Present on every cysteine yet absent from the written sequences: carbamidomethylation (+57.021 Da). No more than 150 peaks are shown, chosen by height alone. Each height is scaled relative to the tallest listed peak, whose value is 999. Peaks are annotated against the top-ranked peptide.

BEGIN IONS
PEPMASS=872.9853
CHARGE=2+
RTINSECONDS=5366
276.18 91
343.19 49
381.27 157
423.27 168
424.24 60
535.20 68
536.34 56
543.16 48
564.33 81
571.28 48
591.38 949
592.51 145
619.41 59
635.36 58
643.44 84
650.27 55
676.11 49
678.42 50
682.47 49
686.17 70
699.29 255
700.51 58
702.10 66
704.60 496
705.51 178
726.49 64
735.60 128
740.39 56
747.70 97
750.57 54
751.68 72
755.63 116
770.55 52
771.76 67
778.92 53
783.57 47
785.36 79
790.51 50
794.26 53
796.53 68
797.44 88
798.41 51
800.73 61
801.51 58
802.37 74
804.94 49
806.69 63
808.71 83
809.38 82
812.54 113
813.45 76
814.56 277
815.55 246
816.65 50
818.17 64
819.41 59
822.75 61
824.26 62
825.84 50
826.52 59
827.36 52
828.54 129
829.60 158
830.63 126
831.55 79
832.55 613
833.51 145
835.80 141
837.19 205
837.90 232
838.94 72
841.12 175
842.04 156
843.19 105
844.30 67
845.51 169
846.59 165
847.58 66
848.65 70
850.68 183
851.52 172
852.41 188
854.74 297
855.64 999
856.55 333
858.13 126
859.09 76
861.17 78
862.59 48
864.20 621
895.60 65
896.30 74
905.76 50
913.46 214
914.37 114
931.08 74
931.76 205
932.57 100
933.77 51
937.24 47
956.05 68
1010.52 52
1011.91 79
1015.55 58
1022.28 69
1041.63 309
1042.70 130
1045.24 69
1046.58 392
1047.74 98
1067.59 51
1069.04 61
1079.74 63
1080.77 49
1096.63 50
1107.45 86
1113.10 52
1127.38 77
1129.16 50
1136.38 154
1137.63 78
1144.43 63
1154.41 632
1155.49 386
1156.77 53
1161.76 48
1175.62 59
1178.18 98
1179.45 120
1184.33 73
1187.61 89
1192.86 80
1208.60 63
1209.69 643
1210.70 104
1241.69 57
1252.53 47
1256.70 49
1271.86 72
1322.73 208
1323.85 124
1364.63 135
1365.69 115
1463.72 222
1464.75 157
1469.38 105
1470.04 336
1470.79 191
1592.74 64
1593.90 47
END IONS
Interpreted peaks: 381.27 y3 +VEK(+6) | 591.38 y5 +PI | 704.60 y6 +L | 832.55 y7 +Q | 931.76 y8 +V | 1046.58 y9 +D | 1209.69 y10 +Y | 1322.73 y11 +L | 1470.04 y12 +F | 735.60 y12^2 | 276.18 b2 +FQ | 423.27 b3 +F | 699.29 b5 +LY | 913.46 b7 +DV | 1041.63 b8 +Q | 1154.41 b9 +L | 1364.63 b11 +PI | 1463.72 b12 +V | 1592.74 b13 +E | 682.47 b5-NH3 | 797.44 b6-NH3 | 1137.63 b9-NH3 | 814.56 b6 or y7-H2O | 864.20 p-H2O^2 | 424.24 b3 iso1 | 592.51 y5 iso1 | 705.51 y6 iso1 | 798.41 b6-NH3 iso1 | 833.51 y7 iso1 | 914.37 b7 iso1 | 932.57 y8 iso1 | 1042.70 b8 iso1 | 1047.74 y9 iso1 | 1155.49 b9 iso1 | 1210.70 y10 iso1 | 1323.85 y11 iso1 | 1365.69 b11 iso1 | 1464.75 b12 iso1 | 1593.90 b13 iso1
ID: FQFLYDVQLPIVEK(+6)
Conf.: firm, 99%
PTMs: a heavy SILAC label on K14
Mass error: +1.0 ppm
Share of listed intensity explained: 47%
Backbone bonds with an ion: 11 of 13
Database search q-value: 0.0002
Species: Mus musculus
Order taken from the database: F1-Q2, P10-I11

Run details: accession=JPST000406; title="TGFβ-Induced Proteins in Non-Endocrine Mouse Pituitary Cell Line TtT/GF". The sample was sourced from Mus musculus. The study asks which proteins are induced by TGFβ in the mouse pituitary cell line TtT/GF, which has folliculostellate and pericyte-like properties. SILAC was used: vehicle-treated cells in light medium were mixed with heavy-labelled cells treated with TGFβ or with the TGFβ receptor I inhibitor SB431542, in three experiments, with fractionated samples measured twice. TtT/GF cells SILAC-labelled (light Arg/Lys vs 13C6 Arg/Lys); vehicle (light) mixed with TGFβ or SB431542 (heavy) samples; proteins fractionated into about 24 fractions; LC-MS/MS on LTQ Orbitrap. The sample: strain: TtT/GF; material: cultured cells; silac mix: vehicle (light) and TGFβ (heavy); fraction: fraction 4. Proteins were subjected to digestion with trypsin. Mass spectrometer: LTQ Orbitrap. Low-resolution MS/MS; allow 0.5 m/z on fragment masses.